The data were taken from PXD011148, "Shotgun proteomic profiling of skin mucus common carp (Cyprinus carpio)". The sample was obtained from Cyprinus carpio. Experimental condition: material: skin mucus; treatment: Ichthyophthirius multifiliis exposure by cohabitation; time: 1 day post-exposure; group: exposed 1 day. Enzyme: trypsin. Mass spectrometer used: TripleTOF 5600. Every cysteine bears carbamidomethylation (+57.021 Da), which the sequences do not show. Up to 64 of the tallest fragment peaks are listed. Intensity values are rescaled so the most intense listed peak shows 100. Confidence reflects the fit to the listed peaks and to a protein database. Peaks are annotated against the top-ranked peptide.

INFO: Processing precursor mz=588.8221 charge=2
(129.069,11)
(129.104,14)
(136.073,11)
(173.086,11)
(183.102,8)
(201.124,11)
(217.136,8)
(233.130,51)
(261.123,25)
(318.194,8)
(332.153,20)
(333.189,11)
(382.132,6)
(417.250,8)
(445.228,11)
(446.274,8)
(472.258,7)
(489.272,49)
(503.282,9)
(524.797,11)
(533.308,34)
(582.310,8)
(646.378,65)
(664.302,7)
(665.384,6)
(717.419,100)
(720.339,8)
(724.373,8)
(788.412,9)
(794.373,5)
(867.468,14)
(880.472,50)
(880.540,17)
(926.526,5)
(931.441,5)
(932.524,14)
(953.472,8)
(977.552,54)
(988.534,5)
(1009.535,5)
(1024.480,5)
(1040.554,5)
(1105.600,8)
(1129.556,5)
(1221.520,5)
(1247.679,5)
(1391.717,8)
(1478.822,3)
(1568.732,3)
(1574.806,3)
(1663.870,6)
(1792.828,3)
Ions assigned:
mz,ion
136.073,immonium Y
201.124,int LS
233.130,int PY-28
261.123,int PY
333.189,y_3
446.274,y_4
489.272,y_9^2+
524.797,y_10^2+
533.308,y_5
646.378,y_6
717.419,y_7
880.472,y_8
977.552,y_9
1105.600,y_11
Interpretation: AGAPYALSLASR (confidence 99%)
Monoisotopic mass: 1175.6299 Da
Precursor mass error: -0.2 ppm
Explained intensity: 62%
Cleavages seen: 9 of 11
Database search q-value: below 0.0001
Neutral mass: 1175.630 Da
Stretches of unproven order: A10-R12